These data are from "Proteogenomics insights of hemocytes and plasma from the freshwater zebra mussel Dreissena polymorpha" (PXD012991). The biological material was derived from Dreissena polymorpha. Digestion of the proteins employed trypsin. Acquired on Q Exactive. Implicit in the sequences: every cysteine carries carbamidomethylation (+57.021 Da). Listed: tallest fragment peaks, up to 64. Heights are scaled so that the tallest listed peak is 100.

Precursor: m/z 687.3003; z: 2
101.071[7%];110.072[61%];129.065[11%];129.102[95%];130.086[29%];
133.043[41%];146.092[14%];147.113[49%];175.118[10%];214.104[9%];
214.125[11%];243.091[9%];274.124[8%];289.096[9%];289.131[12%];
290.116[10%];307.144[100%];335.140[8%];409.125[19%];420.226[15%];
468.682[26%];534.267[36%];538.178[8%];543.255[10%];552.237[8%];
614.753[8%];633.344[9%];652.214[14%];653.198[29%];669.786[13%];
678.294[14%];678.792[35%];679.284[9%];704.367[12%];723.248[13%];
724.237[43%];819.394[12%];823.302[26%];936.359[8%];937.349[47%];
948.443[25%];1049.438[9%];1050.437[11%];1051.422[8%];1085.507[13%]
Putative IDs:
- QCHEDAVNLCK (confidence 99%)
Mods: only the fixed ones; Molecular formula: C54H88N18O20S2; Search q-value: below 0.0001
Peak labels:
* 101.071 = a1
* 110.072 = H immonium
* 129.102 = y1-H2O
* 130.086 = y1-NH3
* 133.043 = C(cam) immonium
* 147.113 = y1
* 289.096 = b2
* 289.131 = y2-H2O
* 290.116 = y2-NH3
* 307.144 = y2
* 409.125 = b3-NH3
* 420.226 = y3
* 468.682 = b8-H2O²⁺
* 534.267 = y4
* 538.178 = b4-NH3
* 543.255 = y9²⁺
* 614.753 = y10-NH3²⁺
* 633.344 = y5
* 652.214 = b5-H2O
* 653.198 = b5-NH3
* 678.294 = parent-H2O²⁺
* 678.792 = parent-NH3²⁺
* 704.367 = y6
* 723.248 = b6-H2O
* 724.237 = b6-NH3
* 819.394 = y7
* 823.302 = b7-NH3
* 936.359 = b8-H2O
* 937.349 = b8-NH3
* 948.443 = y8
* 1049.438 = b9-H2O
* 1050.437 = b9-NH3
* 1085.507 = y9